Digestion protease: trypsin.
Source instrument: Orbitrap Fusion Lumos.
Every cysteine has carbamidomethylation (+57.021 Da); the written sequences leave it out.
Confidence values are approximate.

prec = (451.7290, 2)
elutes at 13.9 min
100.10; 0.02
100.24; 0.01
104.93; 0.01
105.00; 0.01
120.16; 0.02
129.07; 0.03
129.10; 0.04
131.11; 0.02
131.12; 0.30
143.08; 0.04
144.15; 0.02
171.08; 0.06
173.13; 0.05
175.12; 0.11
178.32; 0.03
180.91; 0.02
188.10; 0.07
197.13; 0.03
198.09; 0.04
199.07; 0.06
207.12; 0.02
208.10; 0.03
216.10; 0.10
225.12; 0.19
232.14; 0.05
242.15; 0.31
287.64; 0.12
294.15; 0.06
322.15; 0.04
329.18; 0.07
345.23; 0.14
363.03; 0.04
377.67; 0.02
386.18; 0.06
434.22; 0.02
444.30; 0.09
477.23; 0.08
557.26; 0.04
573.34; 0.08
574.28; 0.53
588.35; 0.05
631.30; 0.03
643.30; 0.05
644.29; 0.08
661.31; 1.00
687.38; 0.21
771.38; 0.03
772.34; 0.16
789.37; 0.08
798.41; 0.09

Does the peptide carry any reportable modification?
Negative.

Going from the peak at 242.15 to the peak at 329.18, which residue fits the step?
Gap of 87.03 observed, consistent with residue mass 87.03 for serine (S).

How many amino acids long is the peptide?
Residue count: 8.

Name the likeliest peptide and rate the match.
LQSPGNMR - very high, 99%

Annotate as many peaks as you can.
| m/z | ion |
|---|---|
| 175.12 | y1 |
| 188.10 | internal-QS-CO |
| 198.09 | internal-QS-H2O |
| 216.10 | internal-QS |
| 225.12 | b2-NH3 |
| 242.15 | b2 |
| 287.64 | y5++ |
| 322.15 | y6-H2O++ |
| 329.18 | b3 |
| 386.18 | y7-H2O++ |
| 477.23 | y4 |
| 557.26 | y5-NH3 |
| 574.28 | y5 |
| 643.30 | y6-H2O |
| 661.31 | y6 |
| 772.34 | y7-NH3 |
| 789.37 | y7 |

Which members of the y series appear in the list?
y1, y4, y5, y6 and y7.

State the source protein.
DNA-directed RNA polymerase I subunit RPA49 (POLR1E, Q9GZS1), residues 33 to 40.

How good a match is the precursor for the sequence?
That is an error of -0.6 ppm, since the calculated m/z is 451.7293.

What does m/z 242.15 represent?
Identity of m/z 242.15: b2 - the first 2 residues (LQ), charge 1+.